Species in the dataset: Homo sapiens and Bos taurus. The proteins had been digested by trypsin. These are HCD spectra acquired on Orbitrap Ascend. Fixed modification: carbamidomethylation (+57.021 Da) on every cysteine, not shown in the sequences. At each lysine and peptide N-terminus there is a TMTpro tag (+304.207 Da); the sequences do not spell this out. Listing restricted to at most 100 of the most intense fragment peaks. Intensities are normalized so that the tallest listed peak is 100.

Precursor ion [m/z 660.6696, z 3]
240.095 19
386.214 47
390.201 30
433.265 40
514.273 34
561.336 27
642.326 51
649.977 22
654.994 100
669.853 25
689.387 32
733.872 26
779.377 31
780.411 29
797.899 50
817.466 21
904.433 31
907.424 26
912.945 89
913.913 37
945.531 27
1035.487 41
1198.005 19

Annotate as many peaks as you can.
386.214: y3+ +PNR
514.273: y4+ +Q
642.326: y5+ +Q
779.377: y6+ +H
390.201: y6++
1035.487: y8+ +QQ
433.265: b1+ +Q
561.336: b2+ +Q
689.387: b3+ +Q
669.853: b8++
733.872: b9++ +Q
797.899: b10++ +Q
654.994: precursor-NH3+++

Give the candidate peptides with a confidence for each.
{"QQQQQQQHQQPNR": "99%"}

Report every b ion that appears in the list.
b1, b2, b3, b8, b9 and b10.

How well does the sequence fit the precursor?
The error is -6.9 ppm relative to the theoretical m/z of 660.6742.

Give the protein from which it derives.
GRB10-interacting GYF protein 2 (GIGYF2, Q6Y7W6, Homo sapiens), residues 1016 to 1028 (not unique: other genes encoding it, 1).

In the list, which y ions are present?
y3, y4, y5, y6 and y8.